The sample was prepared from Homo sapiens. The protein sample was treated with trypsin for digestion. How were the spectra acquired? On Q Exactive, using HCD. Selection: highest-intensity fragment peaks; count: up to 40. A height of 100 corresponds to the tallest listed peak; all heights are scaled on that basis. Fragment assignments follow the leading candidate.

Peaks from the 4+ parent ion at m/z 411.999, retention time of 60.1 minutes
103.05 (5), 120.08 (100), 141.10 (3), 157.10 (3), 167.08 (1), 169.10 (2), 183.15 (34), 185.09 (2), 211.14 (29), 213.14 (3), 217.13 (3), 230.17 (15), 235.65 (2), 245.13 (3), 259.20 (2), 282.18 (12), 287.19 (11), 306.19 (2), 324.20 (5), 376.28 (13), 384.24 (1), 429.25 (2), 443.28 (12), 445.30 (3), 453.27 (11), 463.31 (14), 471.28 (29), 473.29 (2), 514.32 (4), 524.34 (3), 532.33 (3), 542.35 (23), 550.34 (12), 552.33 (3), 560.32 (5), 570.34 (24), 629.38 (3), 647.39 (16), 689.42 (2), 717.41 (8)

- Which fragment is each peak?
  y1 (376.28), y2 (463.31), y3 (550.34), y4 (647.39), y4²⁺ (324.20), b1 (287.19), b2 (384.24), b3 (471.28), b4 (570.34), b5 (717.41), y2-H2O (445.30), y3-H2O (532.33), y4-H2O (629.38), b3-H2O (453.27), b4-H2O (552.33), a1 (259.20), a3 (443.28), a4 (542.35), a5 (689.42), int. AP-CO (141.10), int. PS-CO (157.10), int. PS-H2O (167.08), int. AP (169.10), int. PL-CO (183.15), int. PS (185.09), int. PL (211.14), int. FP-CO (217.13), int. FP (245.13), int. PLA (282.18), int. FPLA (429.25), immonium F (120.08), intact tag (230.17)

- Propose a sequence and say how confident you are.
  1. [TMT6plex]-GPSVFPLAPSSK[TMT6plex] (0.99)

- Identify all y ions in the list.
  y1, y2, y3 and y4.

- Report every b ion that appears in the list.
  b1, b2, b3, b4 and b5.

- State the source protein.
  Immunoglobulin gamma-1 heavy chain (P0DOX5), residues 124 to 135 (shared; other genes: 1).

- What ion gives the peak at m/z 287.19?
  Peak at m/z 287.19, assigned b1: the first residue (G), charge 1+.